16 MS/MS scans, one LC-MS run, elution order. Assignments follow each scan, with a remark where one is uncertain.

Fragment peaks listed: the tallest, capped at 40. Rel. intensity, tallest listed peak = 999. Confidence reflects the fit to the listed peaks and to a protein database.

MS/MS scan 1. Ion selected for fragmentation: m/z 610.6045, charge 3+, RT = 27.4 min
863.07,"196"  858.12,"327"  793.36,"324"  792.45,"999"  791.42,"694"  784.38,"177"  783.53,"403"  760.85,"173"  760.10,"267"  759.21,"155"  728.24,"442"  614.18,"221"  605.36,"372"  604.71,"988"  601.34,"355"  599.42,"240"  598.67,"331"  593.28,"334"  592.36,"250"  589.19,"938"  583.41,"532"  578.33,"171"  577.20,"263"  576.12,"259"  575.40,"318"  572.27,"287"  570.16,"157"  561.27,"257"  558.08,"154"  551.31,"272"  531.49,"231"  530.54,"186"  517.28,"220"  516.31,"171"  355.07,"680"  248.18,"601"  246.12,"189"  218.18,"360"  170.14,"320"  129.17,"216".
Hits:
1. NMEKEHM[Oxidation]DAINHDTK at M+1 (99%)
Intensity explained: 35%; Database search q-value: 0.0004; Measured neutral mass: 1828.792 Da (M+1 peak)
Peak assignments:
| m/z | ion |
|---|---|
| 792.45 | y13^2+ |
| 791.42 | b13^2+ |
| 248.18 | y2 |
| 728.24 | y12^2+ |
| 218.18 | a2 |
| 858.12 | y14^2+ |
| 572.27 | y14^3+ |
| 599.42 | y10^2+ or b10-H2O^2+ |
| 614.18 | y5 or b5-H2O |
| 129.17 | y1-H2O |
| 246.12 | b2 |
| 530.54 | y9^2+ |
| 516.31 | b8^2+ |

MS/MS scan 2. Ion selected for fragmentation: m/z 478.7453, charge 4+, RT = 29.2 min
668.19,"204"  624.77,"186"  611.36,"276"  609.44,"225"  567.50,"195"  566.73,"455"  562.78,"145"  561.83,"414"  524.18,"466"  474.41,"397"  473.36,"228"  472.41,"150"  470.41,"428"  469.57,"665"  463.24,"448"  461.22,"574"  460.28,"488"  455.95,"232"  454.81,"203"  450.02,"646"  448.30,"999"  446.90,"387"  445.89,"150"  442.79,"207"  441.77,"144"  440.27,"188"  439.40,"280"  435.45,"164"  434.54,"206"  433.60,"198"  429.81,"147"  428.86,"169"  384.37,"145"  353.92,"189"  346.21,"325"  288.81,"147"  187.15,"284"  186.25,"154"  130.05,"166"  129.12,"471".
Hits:
1. DVKPHNVMIDH[Carbamidomethyl]EHRK (30%)
2. DVKPHNVMID[Carbamidomethyl]HEHRK (25%)
3. DVKPHNVMIDHE[Carbamidomethyl]HRK (10%)
4. DVKPHNVMIDHEH[Carbamidomethyl]RK (5%)
5. another sequence or form (30%)
Same sequence; the site is what is uncertain.
Measured neutral mass: 1910.952 Da
Peak assignments for the first candidate:
| m/z | ion |
|---|---|
| 461.22 | b8^2+ |
| 129.12 | y1-H2O |
| 524.18 | y12^3+ |
| 561.83 | y8^2+ |
| 474.41 | prec-H2O^4+ |
| 346.21 | b6^2+ |
| 187.15 | a2 |
| 611.36 | y9^2+ |
| 668.19 | y10^2+ |

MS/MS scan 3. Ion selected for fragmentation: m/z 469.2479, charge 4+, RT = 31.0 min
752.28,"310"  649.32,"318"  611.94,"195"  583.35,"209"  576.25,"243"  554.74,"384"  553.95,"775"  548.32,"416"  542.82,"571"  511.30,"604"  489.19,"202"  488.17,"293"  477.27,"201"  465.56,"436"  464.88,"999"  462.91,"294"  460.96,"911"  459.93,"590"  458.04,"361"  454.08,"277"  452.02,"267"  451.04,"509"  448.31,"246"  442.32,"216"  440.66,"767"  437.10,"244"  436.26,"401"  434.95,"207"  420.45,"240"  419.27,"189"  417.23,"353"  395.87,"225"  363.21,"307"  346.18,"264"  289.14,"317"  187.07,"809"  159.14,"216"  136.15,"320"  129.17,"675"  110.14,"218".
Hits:
1. DVKPHNVMIDHQQK[Carbamidomethyl]K (55%)
2. DVKPHNVMIDH[Carbamidomethyl]QQKK (15%)
3. another sequence or form (30%)
Same sequence; the site is what is uncertain.
Measured neutral mass: 1872.962 Da
Peak assignments for the first candidate:
| m/z | ion |
|---|---|
| 464.88 | prec-H2O^4+ |
| 187.07 | a2 |
| 129.17 | y1-H2O |
| 511.30 | y12^3+ |
| 542.82 | y8^2+ |
| 649.32 | y10^2+ |
| 289.14 | b5^2+ |
| 363.21 | y5^2+ |
| 346.18 | b6^2+ |
| 395.87 | b7^2+ |
| 110.14 | immonium H |
| 442.32 | y3-H2O |
| 583.35 | y9-H2O^2+ |
| 477.27 | y7^2+ |

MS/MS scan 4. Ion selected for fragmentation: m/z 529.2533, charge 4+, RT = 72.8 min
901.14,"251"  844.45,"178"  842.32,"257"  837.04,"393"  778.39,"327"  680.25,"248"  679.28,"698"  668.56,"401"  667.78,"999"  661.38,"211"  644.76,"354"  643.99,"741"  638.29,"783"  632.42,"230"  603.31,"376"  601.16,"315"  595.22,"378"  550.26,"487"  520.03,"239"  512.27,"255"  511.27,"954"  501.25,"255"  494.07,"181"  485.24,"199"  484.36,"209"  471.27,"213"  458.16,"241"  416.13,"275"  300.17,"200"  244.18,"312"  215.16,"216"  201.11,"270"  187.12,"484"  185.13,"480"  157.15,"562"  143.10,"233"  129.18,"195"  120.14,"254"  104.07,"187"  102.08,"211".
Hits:
1. LAEQAERYDEMVESMK[Carbamidomethyl]K (60%)
2. LAEQAERYDEMVESM[Carbamidomethyl]KK (10%)
3. another sequence or form (30%)
Same sequence; the site is what is uncertain.
Measured neutral mass: 2112.984 Da
Peak assignments for the first candidate:
| m/z | ion |
|---|---|
| 667.78 | y16^3+ |
| 643.99 | y15^3+ |
| 679.28 | y5 |
| 157.15 | a2 |
| 550.26 | y4 |
| 185.13 | b2 |
| 837.04 | y13^2+ |
| 603.31 | b10^2+ |
| 778.39 | y6 |
| 601.16 | y14^3+ |
| 901.14 | y14^2+ |
| 680.25 | y5 M+1 |
| 520.03 | y8^2+ |
| 661.38 | y5-H2O |
| 129.18 | y1-H2O |
| 104.07 | immonium M |

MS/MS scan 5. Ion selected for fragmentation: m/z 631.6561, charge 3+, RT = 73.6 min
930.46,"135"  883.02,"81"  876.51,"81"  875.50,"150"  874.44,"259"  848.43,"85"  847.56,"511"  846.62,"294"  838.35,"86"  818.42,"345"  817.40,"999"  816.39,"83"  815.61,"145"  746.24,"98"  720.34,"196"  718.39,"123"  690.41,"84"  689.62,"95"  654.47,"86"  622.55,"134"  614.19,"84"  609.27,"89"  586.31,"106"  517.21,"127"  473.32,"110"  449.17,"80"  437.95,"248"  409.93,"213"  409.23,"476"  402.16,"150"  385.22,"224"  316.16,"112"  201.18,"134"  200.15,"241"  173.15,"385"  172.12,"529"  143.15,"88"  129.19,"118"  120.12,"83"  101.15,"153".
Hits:
1. [Carbamidomethyl]-AASDIAM[Oxidation]TELPPTHPIR (75%)
2. another sequence or form (25%)
Measured neutral mass: 1891.946 Da
Peak assignments:
| m/z | ion |
|---|---|
| 817.40 | y7 |
| 172.12 | a2 |
| 847.56 | y15^2+ |
| 818.42 | y7 M+1 |
| 200.15 | b2 |
| 385.22 | y3 |
| 720.34 | y6 |
| 402.16 | b4 |
| 930.46 | y8 |
| 473.32 | b9-H2O^2+ |
| 586.31 | b6 |
| 654.47 | y11^2+ |
| 838.35 | y15-H2O^2+ |
| 883.02 | y16^2+ |

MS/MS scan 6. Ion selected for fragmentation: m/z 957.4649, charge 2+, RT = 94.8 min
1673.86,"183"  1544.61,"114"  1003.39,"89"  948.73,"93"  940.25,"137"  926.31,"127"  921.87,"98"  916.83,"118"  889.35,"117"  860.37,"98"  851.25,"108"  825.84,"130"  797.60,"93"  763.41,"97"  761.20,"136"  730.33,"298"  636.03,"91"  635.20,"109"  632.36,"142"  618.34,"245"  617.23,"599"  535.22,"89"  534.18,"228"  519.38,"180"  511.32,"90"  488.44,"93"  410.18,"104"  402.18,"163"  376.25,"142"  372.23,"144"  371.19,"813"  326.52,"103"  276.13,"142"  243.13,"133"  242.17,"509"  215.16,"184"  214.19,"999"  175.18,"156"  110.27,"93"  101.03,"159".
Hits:
1. [Carbamidomethyl]-ALEYTIYNQELNETR (75%)
2. another sequence or form (25%)
Measured neutral mass: 1912.915 Da
Peak assignments:
| m/z | ion |
|---|---|
| 214.19 | a2 |
| 371.19 | b3 |
| 617.23 | b5-H2O |
| 242.17 | b2 |
| 730.33 | b6-H2O |
| 618.34 | b5-H2O M+1 |
| 534.18 | b4 |
| 519.38 | y4 |
| 101.03 | a1 |
| 175.18 | y1 |
| 372.23 | b3 M+1 |
| 276.13 | y2 |
| 632.36 | y5 |
| 761.20 | y6 |
| 889.35 | y7 |
| 635.20 | b5 |
| 763.41 | y12-H2O^2+ |
| 948.73 | prec-H2O^2+ |
| 535.22 | b4 M+1 |
| 1003.39 | y8 |

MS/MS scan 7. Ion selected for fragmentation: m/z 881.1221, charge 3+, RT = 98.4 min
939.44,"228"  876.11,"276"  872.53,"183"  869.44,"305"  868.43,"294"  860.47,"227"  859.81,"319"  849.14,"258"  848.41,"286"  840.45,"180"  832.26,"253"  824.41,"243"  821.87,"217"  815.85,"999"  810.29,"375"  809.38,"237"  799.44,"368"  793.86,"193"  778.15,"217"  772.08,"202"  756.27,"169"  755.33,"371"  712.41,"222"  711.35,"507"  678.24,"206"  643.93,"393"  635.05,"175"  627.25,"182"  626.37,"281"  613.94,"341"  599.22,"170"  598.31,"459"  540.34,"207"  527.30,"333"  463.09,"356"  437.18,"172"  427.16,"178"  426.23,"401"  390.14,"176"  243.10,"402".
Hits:
1. [Carbamidomethyl]-KQQAIELTQEEPYSDIIATPGPR (45%)
2. K[Carbamidomethyl]QQAIELTQEEPYSDIIATPGPR (25%)
3. another sequence or form (30%)
Same sequence; the site is what is uncertain.
Measured neutral mass: 2640.344 Da
Peak assignments for the first candidate:
| m/z | ion |
|---|---|
| 711.35 | y7 |
| 598.31 | y6 |
| 426.23 | y4 |
| 643.93 | y12^2+ |
| 755.33 | b6 |
| 799.44 | b13-H2O^2+ |
| 613.94 | b10^2+ |
| 527.30 | y5 |
| 868.43 | b7 |
| 626.37 | b5 |
| 824.41 | y8 |
| 939.44 | y9 |
| 712.41 | y7 M+1 |
| 678.24 | b11^2+ |
| 840.45 | a7 |
| 599.22 | y6 M+1 |
| 756.27 | b6 M+1 |

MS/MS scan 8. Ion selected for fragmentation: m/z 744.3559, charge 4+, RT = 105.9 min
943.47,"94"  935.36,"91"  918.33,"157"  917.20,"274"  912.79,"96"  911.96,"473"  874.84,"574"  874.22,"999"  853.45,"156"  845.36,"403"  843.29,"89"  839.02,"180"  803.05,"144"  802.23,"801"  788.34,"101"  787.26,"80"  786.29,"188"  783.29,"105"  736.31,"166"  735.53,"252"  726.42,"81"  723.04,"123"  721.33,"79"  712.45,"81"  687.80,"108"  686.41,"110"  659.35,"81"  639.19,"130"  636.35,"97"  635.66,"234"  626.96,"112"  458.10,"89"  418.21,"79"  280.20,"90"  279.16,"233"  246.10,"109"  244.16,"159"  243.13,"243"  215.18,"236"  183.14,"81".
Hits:
1. LSELLRYYTSASGDEM[Oxidation]VSLKDYC[Carbamidomethyl]TR at M+1 (70%)
2. another sequence or form (30%)
Measured neutral mass: 2973.394 Da (M+1 peak)
Peak assignments:
| m/z | ion |
|---|---|
| 874.22 | y15^2+ |
| 917.20 | b16^2+ |
| 839.02 | y14^2+ |
| 843.29 | b15^2+ |
| 183.14 | b2-H2O |
| 712.45 | b6 |
| 418.21 | y3-H2O |
| 721.33 | b13^2+ |

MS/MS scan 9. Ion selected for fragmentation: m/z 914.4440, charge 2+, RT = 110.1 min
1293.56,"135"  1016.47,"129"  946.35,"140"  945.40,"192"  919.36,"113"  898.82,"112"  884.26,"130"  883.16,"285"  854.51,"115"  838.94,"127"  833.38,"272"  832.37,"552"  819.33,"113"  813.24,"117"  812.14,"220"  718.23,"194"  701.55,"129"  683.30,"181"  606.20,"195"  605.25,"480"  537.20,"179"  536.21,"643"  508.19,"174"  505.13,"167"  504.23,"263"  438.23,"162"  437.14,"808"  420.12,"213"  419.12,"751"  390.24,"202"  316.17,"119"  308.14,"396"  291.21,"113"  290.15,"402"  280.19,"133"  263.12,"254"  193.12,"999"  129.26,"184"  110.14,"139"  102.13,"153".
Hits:
1. [Carbamidomethyl]-YSEVFEAINITNNEK (75%)
2. another sequence or form (25%)
Measured neutral mass: 1826.873 Da
Peak assignments:
| m/z | ion |
|---|---|
| 193.12 | a1 |
| 437.14 | b3 |
| 419.12 | b3-H2O |
| 536.21 | b4 |
| 832.37 | y7 |
| 605.25 | y5 |
| 290.15 | b2-H2O |
| 308.14 | b2 |
| 833.38 | y7 M+1 |
| 504.23 | y4 |
| 420.12 | b3-H2O M+1 |
| 390.24 | y3 |
| 606.20 | y5 M+1 |
| 718.23 | y6 |
| 945.40 | y8 |
| 683.30 | b5 |
| 537.20 | b4 M+1 |
| 508.19 | a4 |
| 438.23 | b3 M+1 |
| 946.35 | y8 M+1 |
| 280.19 | a2 |
| 1016.47 | y9 |

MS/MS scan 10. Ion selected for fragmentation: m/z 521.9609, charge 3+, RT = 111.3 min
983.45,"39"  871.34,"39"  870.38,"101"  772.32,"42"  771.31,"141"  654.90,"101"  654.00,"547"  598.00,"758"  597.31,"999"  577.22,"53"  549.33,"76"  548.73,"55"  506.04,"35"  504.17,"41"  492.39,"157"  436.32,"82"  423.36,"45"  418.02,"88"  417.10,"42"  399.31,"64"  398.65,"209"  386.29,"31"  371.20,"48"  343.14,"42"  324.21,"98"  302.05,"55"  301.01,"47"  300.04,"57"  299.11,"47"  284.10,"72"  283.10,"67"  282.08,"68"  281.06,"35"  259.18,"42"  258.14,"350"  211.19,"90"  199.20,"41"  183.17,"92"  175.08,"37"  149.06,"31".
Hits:
1. SGILPILVH[Carbamidomethyl]C[Carbamidomethyl]LER (90%)
Intensity explained: 57%; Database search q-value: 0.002; Measured neutral mass: 1562.861 Da
Peak assignments:
| m/z | ion |
|---|---|
| 597.31 | y9^2+ |
| 654.00 | y10^2+ |
| 258.14 | b3 |
| 398.65 | y9^3+ |
| 492.39 | y7^2+ |
| 771.31 | y5 |
| 870.38 | y6 |
| 548.73 | y8^2+ |
| 577.22 | y4 |
| 371.20 | b4 |
| 417.10 | y3 |
| 772.32 | y5 M+1 |
| 983.45 | y7 |
| 871.34 | y6 M+1 |
| 175.08 | y1 |
| 386.29 | y5^2+ |

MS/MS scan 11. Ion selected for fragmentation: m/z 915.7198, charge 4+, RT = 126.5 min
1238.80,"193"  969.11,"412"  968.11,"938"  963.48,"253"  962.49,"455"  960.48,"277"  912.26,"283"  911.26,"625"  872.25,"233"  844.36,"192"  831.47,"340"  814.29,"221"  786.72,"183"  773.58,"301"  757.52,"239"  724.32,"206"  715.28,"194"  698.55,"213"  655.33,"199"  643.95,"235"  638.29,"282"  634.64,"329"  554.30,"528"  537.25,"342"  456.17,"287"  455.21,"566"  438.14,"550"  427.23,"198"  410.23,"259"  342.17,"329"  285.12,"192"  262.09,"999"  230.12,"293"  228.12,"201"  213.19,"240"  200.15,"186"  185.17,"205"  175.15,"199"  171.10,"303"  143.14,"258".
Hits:
1. AVGNIVTGTDEQTQVVLNC[Carbamidomethyl]DVLSHFPNLLSH[Carbamidomethyl]PK (30%)
2. AVGNIVTGTDEQTQVVLNC[Carbamidomethyl]DVLSHFPNLLSHPK[Carbamidomethyl] (5%)
3. another sequence or form (65%)
Same sequence; the site is what is uncertain.
Measured neutral mass: 3658.850 Da
Peak assignments for the first candidate:
| m/z | ion |
|---|---|
| 968.11 | y16^2+ |
| 455.21 | b5 |
| 438.14 | y3 |
| 554.30 | b6 |
| 962.49 | y8 |
| 537.25 | b6-NH3 |
| 342.17 | b4 |
| 171.10 | b2 |
| 773.58 | y13^2+ |
| 638.29 | y5 |
| 143.14 | a2 |
| 963.48 | y8 M+1 |
| 757.52 | b15^2+ |
| 643.95 | b13^2+ |
| 724.32 | y12^2+ |
| 228.12 | b3 |
| 655.33 | b7 |
| 427.23 | a5 |
| 200.15 | a3 |

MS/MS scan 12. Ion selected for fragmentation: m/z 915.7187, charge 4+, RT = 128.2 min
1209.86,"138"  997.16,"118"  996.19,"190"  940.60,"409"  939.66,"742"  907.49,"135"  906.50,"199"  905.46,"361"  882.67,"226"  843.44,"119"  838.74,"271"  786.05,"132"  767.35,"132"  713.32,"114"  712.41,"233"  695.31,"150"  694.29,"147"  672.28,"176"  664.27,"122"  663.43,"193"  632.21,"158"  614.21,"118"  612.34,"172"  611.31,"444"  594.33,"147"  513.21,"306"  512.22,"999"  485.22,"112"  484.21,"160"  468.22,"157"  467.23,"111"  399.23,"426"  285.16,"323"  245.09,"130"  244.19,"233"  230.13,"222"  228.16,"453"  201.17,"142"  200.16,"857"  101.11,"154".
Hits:
1. [Carbamidomethyl]-AVGNIVTGTDEQTQVVLNC[Carbamidomethyl]DVLSHFPNLLSHPK (40%)
2. another sequence or form (60%)
Measured neutral mass: 3658.846 Da
Peak assignments:
| m/z | ion |
|---|---|
| 512.22 | b5 |
| 200.16 | a2 |
| 939.66 | y16^2+ |
| 228.16 | b2 |
| 611.31 | b6 |
| 399.23 | b4 |
| 905.46 | y8 |
| 285.16 | b3 |
| 513.21 | b5 M+1 |
| 244.19 | y2 |
| 712.41 | b7 |
| 882.67 | y15^2+ |
| 906.50 | y8 M+1 |
| 996.19 | y17^2+ |
| 612.34 | b6 M+1 |
| 468.22 | y4 |
| 101.11 | a1 |
| 695.31 | b7-NH3 or y12^2+ |
| 594.33 | b6-NH3 |
| 694.29 | y6 |
| 1209.86 | y21^2+ |
| 786.05 | b15^2+ |
| 713.32 | b7 M+1 |

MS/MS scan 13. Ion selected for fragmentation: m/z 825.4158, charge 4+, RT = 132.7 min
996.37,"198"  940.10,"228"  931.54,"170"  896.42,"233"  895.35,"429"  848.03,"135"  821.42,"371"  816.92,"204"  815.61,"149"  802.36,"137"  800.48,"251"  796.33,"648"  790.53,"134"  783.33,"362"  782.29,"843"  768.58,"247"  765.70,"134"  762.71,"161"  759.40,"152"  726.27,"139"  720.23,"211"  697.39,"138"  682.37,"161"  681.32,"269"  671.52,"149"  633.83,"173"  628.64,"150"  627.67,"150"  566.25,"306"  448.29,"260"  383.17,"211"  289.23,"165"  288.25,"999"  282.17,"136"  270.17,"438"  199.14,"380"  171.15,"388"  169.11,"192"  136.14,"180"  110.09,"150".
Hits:
1. TPALVFEHVNNTDFK[Carbamidomethyl]QLYQTLTDYDIR (45%)
2. TPALVFEH[Carbamidomethyl]VNNTDFKQLYQTLTDYDIR (20%)
3. TPALVFE[Carbamidomethyl]HVNNTDFKQLYQTLTDYDIR (5%)
4. another sequence or form (30%)
Same sequence; the site is what is uncertain.
Measured neutral mass: 3297.634 Da
Peak assignments for the first candidate:
| m/z | ion |
|---|---|
| 288.25 | y2 |
| 782.29 | y6 |
| 270.17 | b3 or y2-H2O |
| 895.35 | y7 or b8 |
| 171.15 | a2 |
| 199.14 | b2 |
| 783.33 | y6 M+1 |
| 566.25 | y4 |
| 681.32 | y5 |
| 448.29 | b8^2+ or y7^2+ |
| 768.58 | b19^3+ |
| 940.10 | y22^3+ |
| 383.17 | b4 |
| 996.37 | y8 |
| 136.14 | immonium Y |
| 633.83 | b16^3+ |
| 110.09 | immonium H |
| 671.52 | b17^3+ |
| 802.36 | y19^3+ or b20^3+ |
| 848.03 | y20^3+ |

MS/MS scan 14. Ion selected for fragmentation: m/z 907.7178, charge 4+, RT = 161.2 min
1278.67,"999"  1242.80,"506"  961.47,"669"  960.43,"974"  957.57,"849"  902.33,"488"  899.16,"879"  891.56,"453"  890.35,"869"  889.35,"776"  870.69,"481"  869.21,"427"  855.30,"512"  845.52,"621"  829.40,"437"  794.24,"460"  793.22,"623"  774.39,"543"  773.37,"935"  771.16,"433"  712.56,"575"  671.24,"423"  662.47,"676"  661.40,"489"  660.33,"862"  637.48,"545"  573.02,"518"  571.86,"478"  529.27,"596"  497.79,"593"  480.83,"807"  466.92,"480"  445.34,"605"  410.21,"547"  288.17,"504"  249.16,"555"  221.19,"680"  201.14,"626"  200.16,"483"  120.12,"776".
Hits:
1. [Carbamidomethyl]-LAKAAFDDAIAELDTLSEESYKDSTLIMQLLR (20%)
2. LAK[Carbamidomethyl]AAFDDAIAELDTLSEESYKDSTLIMQLLR (20%)
3. another sequence or form (60%)
Same sequence; the site is what is uncertain.
Measured neutral mass: 3626.842 Da
Peak assignments for the first candidate:
| m/z | ion |
|---|---|
| 960.43 | b9 |
| 773.37 | y6 |
| 890.35 | y23^3+ |
| 660.33 | y5 |
| 480.83 | b9^2+ |
| 120.12 | immonium F |
| 889.35 | b8 |
| 221.19 | b4^2+ |
| 961.47 | b9 M+1 |
| 201.14 | y3^2+ |
| 445.34 | b8^2+ |
| 529.27 | y4 |
| 637.48 | b12^2+ |
| 573.02 | b11^2+ |
| 1242.80 | y21^2+ |
| 288.17 | y2 |
| 661.40 | y5 M+1 |
| 902.33 | b17^2+ |

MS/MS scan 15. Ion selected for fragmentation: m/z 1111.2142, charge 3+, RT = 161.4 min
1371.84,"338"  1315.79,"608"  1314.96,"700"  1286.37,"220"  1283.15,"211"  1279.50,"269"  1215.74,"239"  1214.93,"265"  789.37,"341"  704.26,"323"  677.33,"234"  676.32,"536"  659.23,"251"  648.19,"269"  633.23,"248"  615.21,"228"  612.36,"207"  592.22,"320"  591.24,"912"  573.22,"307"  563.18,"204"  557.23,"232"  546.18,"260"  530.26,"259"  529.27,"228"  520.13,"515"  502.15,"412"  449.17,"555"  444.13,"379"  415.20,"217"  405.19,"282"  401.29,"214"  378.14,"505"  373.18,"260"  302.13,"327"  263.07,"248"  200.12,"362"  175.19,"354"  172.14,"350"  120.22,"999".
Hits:
1. AAFDDAIAELDTLSEESYK[Carbamidomethyl]DSTLIM[Oxidation]QLLR (40%)
2. another sequence or form (60%)
Measured neutral mass: 3330.621 Da
Peak assignments:
| m/z | ion |
|---|---|
| 120.22 | immonium F |
| 591.24 | b6 |
| 1314.96 | y22^2+ |
| 676.32 | y5 |
| 520.13 | b5 |
| 502.15 | b5-H2O or y8^2+ |
| 175.19 | y1 |
| 789.37 | y6 |
| 704.26 | b7 |
| 592.22 | b6 M+1 |
| 573.22 | b6-H2O |
| 405.19 | b4 |
| 1279.50 | y21^2+ |
| 1214.93 | y20^2+ |
| 659.23 | y5-NH3 |
| 677.33 | y5 M+1 |
| 529.27 | y4 |
| 401.29 | y3 |
| 563.18 | a6 |

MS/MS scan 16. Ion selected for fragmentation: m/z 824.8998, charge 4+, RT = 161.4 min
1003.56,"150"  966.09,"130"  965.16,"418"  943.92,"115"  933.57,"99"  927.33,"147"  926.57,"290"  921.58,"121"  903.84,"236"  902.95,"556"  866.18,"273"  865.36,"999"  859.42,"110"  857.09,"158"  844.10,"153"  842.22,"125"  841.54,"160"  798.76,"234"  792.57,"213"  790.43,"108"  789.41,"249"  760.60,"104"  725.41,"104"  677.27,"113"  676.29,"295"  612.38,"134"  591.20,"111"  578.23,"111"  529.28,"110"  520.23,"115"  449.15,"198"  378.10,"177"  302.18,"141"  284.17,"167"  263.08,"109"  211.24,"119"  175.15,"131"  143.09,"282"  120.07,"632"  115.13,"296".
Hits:
1. AAFDDAIAELDTLSEESYKDSTLIM[Oxidation]QLLR with a sodium ion in place of a proton (+21.982 Da) (unlocalised) (90%)
Measured neutral mass: 3295.570 Da
Peak assignments:
| m/z | ion |
|---|---|
| 865.36 | y22^3+ |
| 120.07 | immonium F |
| 902.95 | y23^3+ |
| 965.16 | y16^2+ |
| 115.13 | a2 |
| 676.29 | y5 or a7 |
| 926.57 | y24^3+ |
| 143.09 | b2 |
| 789.41 | y6 |
| 841.54 | y21^3+ |
| 857.09 | y14^2+ |
| 1003.56 | y8 |
| 175.15 | y1 |
| 921.58 | y15^2+ |
| 520.23 | b5 |
| 591.20 | b6 |
| 529.28 | y4 |
| 790.43 | y6 M+1 |

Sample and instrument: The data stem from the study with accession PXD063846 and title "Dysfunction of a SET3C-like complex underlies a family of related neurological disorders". This sample is of Mus musculus origin. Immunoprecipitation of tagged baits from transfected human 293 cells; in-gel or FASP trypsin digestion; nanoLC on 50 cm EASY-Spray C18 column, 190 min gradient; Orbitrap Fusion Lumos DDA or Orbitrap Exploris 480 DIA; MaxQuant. Conditions of this sample: material: cells; treatment: bait: wild-type EGFP-ANKRD11. Cleavage enzyme: trypsin. Which fragmentation method? HCD. Low-resolution MS/MS; allow 0.5 m/z on fragment masses.